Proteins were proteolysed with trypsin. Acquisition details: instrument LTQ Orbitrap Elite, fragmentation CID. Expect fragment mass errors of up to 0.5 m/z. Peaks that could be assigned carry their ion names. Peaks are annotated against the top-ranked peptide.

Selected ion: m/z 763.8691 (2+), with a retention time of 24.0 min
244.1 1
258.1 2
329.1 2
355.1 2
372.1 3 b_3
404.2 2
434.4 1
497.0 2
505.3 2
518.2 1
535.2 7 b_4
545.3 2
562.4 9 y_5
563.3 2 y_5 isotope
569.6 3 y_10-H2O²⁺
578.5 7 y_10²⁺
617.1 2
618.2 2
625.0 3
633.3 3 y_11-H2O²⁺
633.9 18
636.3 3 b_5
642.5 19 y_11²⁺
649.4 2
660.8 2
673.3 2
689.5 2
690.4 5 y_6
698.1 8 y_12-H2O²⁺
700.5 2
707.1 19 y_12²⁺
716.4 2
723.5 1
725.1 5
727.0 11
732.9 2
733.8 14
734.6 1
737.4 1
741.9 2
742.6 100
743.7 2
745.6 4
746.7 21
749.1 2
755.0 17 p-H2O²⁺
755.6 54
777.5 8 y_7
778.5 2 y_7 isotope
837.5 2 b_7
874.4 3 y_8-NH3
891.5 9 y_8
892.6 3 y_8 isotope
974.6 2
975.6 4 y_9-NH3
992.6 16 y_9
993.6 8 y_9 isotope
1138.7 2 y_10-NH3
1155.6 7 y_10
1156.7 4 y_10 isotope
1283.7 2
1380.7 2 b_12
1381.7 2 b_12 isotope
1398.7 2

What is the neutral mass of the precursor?
1525.724 Da, i.e. (m/z − 1.00728) × 2.

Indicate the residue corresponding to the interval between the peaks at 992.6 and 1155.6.
The residue matching the gap of 163.0 is tyrosine (Y), residue mass 163.1.

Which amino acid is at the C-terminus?
K, that is, lysine.

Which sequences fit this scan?
[Carbamyl]-AEQYTNSQGTTRK
Confidence in the match: high

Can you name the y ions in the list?
y5, y6, y7, y8, y9, y10, y11 and y12.

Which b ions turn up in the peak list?
b3, b4, b5, b7 and b12.